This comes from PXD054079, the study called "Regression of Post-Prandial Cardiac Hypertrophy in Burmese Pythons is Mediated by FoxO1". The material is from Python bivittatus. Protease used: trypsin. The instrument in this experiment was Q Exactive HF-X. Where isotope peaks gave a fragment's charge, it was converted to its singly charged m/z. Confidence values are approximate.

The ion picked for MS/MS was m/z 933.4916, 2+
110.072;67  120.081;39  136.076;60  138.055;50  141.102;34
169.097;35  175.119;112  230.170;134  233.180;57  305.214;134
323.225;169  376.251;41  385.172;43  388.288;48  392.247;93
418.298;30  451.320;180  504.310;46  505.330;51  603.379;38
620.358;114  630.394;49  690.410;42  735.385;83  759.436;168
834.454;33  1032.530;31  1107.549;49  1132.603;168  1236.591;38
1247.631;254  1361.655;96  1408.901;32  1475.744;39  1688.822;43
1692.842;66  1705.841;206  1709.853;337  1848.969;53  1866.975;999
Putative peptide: (tmtpro)-SLN(deam)DVSADELQTIR (0.99)
Monoisotopic mass: 1864.9703 Da
Error: -0.9 ppm
Intensity explained: 24%
Bond coverage: 8 of 13
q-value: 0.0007
Taxon: Python bivittatus
Precursor neutral mass: 1864.969 Da
Ion assignments: y1 175.12 | intact tag 305.21 | b1 392.25 | b2 505.33 | b3 620.36 | y5 630.39 | b4 735.39 | y6 759.44 | b5 834.45 | y9 1032.53 | b8 1107.55 | b9 1236.59 | y12 1361.66